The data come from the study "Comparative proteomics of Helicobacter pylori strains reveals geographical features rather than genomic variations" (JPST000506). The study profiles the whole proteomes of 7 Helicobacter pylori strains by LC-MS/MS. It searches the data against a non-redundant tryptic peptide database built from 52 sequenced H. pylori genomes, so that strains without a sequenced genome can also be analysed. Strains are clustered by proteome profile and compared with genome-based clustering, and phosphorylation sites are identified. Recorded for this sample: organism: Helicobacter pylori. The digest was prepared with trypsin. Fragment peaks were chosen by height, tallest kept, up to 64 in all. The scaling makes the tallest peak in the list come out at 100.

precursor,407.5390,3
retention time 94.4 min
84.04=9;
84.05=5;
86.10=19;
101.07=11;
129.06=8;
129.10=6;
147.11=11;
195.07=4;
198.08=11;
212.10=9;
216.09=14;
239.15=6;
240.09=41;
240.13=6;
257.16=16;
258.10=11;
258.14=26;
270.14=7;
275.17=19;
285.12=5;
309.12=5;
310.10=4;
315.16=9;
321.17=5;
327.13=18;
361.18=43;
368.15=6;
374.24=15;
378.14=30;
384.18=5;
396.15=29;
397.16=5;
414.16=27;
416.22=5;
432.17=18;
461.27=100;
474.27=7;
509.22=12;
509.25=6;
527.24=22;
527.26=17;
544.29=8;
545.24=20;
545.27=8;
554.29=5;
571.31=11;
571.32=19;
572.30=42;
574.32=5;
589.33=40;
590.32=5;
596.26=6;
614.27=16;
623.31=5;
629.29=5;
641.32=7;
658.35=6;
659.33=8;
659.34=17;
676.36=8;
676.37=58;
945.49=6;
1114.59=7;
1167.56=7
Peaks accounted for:
275.17: y2
374.24: y3
461.27: y4
589.33: y5
676.36: y6
258.10: b2
432.17: b4
545.24: b5
258.14: y2-NH3
571.32: y5-H2O
572.30: y5-NH3
658.35: y6-H2O
659.34: y6-NH3
945.49: y9-H2O
240.09: b2-H2O
327.13: b3-H2O
414.16: b4-H2O
527.24: b5-H2O
614.27: b6-H2O
198.08: QS-H2O internal
216.09: QS internal
315.16: QSV internal
86.10: immonium L/I
101.07: immonium Q
Match: EQSSLSQSVQK, confident
Modifications: none
Elemental formula: C49H85N15O21
Precursor error: -7.6 ppm
Intensity explained: 56%
Protein: UPF0323 lipoprotein HP_0232 (HP_0232, O25018)
Residues: 38-48
Organism: Helicobacter pylori